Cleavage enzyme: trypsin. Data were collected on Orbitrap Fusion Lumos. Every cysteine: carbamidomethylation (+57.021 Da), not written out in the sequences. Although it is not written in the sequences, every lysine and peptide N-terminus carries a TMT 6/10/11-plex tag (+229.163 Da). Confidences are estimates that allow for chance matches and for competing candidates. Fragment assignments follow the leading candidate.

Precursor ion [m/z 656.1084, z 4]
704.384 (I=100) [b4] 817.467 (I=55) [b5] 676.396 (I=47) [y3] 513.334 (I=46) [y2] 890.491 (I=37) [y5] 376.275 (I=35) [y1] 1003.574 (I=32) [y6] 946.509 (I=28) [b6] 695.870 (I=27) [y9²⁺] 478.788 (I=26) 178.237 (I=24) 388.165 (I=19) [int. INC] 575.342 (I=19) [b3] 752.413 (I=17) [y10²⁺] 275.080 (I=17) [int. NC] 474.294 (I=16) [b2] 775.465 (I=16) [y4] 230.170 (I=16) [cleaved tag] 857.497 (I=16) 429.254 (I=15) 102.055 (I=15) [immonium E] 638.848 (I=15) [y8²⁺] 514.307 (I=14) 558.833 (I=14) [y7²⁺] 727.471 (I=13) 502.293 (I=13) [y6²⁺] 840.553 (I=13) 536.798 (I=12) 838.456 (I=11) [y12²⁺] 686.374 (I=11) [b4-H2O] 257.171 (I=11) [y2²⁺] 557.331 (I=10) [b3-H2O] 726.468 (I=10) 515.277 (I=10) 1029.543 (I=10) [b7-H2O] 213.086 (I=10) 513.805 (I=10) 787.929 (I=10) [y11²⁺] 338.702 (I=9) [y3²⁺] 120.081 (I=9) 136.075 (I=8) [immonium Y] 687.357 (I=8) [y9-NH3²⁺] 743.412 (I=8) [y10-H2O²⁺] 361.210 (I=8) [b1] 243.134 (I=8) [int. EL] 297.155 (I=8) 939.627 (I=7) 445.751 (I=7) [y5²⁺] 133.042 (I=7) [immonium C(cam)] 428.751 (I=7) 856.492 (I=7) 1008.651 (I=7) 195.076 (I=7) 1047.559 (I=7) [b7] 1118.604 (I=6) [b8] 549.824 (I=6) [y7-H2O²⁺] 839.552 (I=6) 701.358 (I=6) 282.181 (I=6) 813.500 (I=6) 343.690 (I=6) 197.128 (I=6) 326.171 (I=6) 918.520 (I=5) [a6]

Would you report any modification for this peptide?
No, none.

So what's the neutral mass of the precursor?
First m/z − 1.00728, then × 4: 2620.404 Da.

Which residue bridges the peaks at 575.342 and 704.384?
The gap equals 129.042 and corresponds to glutamate (E), which has a residue mass of 129.043.

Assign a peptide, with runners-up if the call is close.
MLTELETAINCLIDVYHK
Probability: 0.99
Other possibilities: n/a